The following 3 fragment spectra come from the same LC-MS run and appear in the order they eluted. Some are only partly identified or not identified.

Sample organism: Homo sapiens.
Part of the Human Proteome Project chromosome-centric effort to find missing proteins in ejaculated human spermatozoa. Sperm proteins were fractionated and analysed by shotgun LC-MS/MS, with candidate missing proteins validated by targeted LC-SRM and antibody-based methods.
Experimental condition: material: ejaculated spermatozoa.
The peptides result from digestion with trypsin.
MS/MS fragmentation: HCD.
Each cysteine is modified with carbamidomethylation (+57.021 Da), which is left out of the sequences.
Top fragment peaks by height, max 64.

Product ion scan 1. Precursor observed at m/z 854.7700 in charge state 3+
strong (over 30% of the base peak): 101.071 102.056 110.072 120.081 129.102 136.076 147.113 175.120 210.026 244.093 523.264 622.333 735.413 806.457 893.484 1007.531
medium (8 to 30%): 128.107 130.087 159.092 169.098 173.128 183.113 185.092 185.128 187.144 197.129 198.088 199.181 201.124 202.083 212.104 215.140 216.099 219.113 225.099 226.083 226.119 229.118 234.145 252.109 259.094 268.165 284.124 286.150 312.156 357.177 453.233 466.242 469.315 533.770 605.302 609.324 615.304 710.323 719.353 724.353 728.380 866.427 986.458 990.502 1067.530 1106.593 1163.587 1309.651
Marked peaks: 175.120 = y1+ +R; 466.242 = y3+ +YQ; 523.264 = y4+ +G; 622.333 = y5+ +V; 735.413 = y6+ +L; 806.457 = y7+ +A; 893.484 = y8+ +S; 1007.531 = y9+ +N; 1106.593 = y10+ +V; 244.093 = b2+ +QD; 357.177 = b3+ +I; 286.150 = y2-NH3+; 605.302 = y5-NH3+; 990.502 = y9-NH3+; 609.324 = y11-H2O++; 226.083 = b2-H2O+; 453.233 = b4-NH3+; 533.770 = b9-H2O++; 1309.651 = b11-NH3+; 719.353 = b12-H2O++; 101.071 = a1+; 216.099 = a2+; 173.128 = internal SL-CO; 183.113 = internal SL-H2O; 185.128 = internal AL; 201.124 = internal SL; 202.083 = internal NS; 229.118 = internal DI; 252.109 = internal HN; 259.094 = internal EE; 102.056 = immonium E; 110.072 = immonium H; 136.076 = immonium Y
Peptide call: QDILYLHNSLEEVNSALVGYQR picked at isotope +1 [fair]; QDILYLHN[Deamidated]SLEEVNSALVGYQR [speculative]
Either deamidation, or the instrument picked a heavier isotope.
Protein's organism: Homo sapiens

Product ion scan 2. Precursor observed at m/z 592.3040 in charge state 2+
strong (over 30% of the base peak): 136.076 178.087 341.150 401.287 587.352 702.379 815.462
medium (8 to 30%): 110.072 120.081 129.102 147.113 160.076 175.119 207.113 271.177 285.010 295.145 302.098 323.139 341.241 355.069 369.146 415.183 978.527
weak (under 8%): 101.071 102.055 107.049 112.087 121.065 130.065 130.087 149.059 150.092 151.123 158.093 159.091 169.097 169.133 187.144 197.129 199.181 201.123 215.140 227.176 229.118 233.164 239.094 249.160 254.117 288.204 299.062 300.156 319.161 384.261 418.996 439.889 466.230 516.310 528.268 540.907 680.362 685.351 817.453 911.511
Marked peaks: 175.119 = y1+ +R; 288.204 = y2+ +L; 401.287 = y3+ +L; 516.310 = y4+ +D; 587.352 = y5+ +A; 702.379 = y6+ +D; 815.462 = y7+ +I; 978.527 = y8+ +Y; 369.146 = b2+ +[Acetyl]-YY; 158.093 = y1-NH3+; 271.177 = y2-NH3+; 384.261 = y3-NH3+; 685.351 = y6-NH3+; 178.087 = a1+; 341.150 = a2+; 199.181 = internal LL-CO; 201.123 = internal ID-CO; 227.176 = internal LL; 229.118 = internal ID; 300.156 = internal IDA; 302.098 = internal DAD; 415.183 = internal IDAD; 112.087 = immonium R-NH3; 136.076 = immonium Y
Peptide call: [Acetyl]-YYIDADLLR [firm]
Precursor error: +1.1 ppm; Explained intensity: 66%; Protein's organism: Homo sapiens; Stretches of unproven order: none

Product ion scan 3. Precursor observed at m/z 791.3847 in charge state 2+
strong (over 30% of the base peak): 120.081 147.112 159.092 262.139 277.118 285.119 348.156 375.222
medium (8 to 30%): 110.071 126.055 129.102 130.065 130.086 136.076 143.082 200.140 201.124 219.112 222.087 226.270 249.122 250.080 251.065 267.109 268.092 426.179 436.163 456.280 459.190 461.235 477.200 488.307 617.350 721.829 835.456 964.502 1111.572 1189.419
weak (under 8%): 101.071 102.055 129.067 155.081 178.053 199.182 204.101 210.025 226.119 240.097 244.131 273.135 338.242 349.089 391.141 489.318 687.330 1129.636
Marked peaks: 147.112 = y1+ +K; 262.139 = y2+ +D; 375.222 = y3+ +L; 488.307 = y4+ +I; 617.350 = y5+ +E; 835.456 = y7+ +AF; 964.502 = y8+ +E; 1111.572 = y9+ +F; 285.119 = b2+ +[Acetyl]-QN; 129.102 = y1-H2O+; 130.086 = y1-NH3+; 244.131 = y2-H2O+; 267.109 = b2-H2O+; 268.092 = b2-NH3+; 143.082 = a1+; 219.112 = internal AF; 249.122 = internal FE-CO; 277.118 = internal FE; 348.156 = internal FEA; 461.235 = internal AFEI; 477.200 = internal EAFE; 101.071 = immonium Q; 102.055 = immonium E; 120.081 = immonium F; 159.092 = immonium W
Peptide call: [Acetyl]-QNWFEAFEILDK [firm]
Precursor error: +2.4 ppm; Explained intensity: 70%; Protein's organism: Homo sapiens; Stretches of unproven order: Q1-N2, A6-F7